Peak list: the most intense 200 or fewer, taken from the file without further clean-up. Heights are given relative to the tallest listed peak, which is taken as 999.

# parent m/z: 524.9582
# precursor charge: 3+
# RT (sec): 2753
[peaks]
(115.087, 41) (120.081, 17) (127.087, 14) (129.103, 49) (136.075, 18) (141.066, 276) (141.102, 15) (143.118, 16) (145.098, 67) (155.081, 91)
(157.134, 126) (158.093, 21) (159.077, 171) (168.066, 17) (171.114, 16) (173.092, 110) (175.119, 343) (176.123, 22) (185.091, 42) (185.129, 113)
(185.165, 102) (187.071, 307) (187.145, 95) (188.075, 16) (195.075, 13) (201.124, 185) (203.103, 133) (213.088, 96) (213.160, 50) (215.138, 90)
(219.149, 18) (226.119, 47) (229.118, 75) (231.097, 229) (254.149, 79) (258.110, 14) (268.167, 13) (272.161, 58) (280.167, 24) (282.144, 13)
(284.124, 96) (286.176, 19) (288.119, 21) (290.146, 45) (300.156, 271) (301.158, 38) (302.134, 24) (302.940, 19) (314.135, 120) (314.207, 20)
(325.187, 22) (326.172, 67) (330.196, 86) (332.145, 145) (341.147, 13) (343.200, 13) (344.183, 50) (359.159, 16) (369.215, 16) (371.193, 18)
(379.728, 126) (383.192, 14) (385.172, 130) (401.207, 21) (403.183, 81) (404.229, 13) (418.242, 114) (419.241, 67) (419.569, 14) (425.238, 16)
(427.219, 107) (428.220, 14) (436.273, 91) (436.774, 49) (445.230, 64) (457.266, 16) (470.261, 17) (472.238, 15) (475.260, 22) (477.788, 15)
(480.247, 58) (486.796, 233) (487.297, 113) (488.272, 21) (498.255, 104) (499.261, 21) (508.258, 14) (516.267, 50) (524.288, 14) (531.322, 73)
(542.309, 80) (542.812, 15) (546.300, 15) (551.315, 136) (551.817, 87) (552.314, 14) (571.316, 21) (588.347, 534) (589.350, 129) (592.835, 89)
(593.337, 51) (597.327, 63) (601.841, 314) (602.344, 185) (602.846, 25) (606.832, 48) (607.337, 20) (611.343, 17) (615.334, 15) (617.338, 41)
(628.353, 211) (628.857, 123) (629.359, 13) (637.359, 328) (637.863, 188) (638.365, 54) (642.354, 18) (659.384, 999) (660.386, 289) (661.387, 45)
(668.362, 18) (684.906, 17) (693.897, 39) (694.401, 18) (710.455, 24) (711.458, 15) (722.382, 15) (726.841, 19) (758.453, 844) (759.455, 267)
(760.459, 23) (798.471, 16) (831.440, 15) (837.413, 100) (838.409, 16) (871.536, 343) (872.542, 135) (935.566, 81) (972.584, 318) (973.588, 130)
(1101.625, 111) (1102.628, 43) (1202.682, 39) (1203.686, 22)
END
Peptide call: ADIATETLVAGLKDR
Estimated confidence: 99%
PTMs: none
Molecular formula: C67H117N19O24
Theoretical neutral mass: 1571.8519 Da
Share of listed intensity explained: 84%
Backbone bonds with an ion: 13 of 14
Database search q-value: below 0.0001
Source protein: Uroporphyrin-III C-methyltransferase (hemD, Q0RS15)
Location: 470-484
Protein's organism: Frankia alni
Observed mass: 1571.853 Da
Stretches of unproven order: A1-D2
Assigned peaks:
143.118 int VA-CO
145.098 int AT-CO
155.081 int AT-H2O
157.134 int IA-CO
158.093 y1-NH3
159.077 a2
171.114 int VA
173.092 int AT
175.119 y1
176.123 y1 13C
185.129 int IA
185.165 int LV-CO
187.071 b2
187.145 int TL-CO
188.075 b2 13C
201.124 int DI-CO
203.103 int TE-CO
213.088 int TE-H2O
213.160 int LV
215.138 int TL
229.118 int DI
231.097 int TE
268.167 int IAT-H2O
272.161 a3
282.144 b3-H2O
284.124 int ATE-H2O
286.176 int IAT
290.146 y2
300.156 b3
301.158 b3 13C
302.134 int ATE
314.135 int TET-H2O
314.207 int TLV
326.172 int ETL-H2O
330.196 y6++
332.145 int TET
343.200 a4
344.183 int ETL
371.193 b4
379.728 y7++
403.183 int ATET
418.242 y3
419.241 y3 13C
436.273 y8++
436.774 y8++ 13C
445.230 int TETL
472.238 b5
477.788 y9-H2O++
486.796 y9++
487.297 y9++ 13C
531.322 y4
542.309 y10-H2O++
542.812 y10-H2O++ 13C
551.315 y10++
551.817 y10++ 13C
552.314 y10++ 13C2
571.316 y5-NH3
588.347 y5
589.350 y5 13C
592.835 y11-H2O++
593.337 y11-H2O++ 13C
601.841 y11++
602.344 y11++ 13C
602.846 y11++ 13C2
628.353 y12-H2O++
628.857 y12-H2O++ 13C
629.359 y12-H2O++ 13C2
637.359 y12++
637.863 y12++ 13C
638.365 y12++ 13C2
659.384 y6
660.386 y6 13C
661.387 y6 13C2
693.897 y13++
694.401 y13++ 13C
758.453 y7
759.455 y7 13C
760.459 y7 13C2
871.536 y8
872.542 y8 13C
972.584 y9
973.588 y9 13C
1101.625 y10
1102.628 y10 13C
1202.682 y11
1203.686 y11 13C
Likely interfering peptide: AGIGLDNVDVAAATQR (3+), giving y3 404.229, y4 475.260, y5 546.300, y6 617.338

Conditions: The sample analysed here came from Frankia alni ACN14a. Conditions of this sample: strain: ACN14a. enzyme=trypsin. Data were collected on Q Exactive.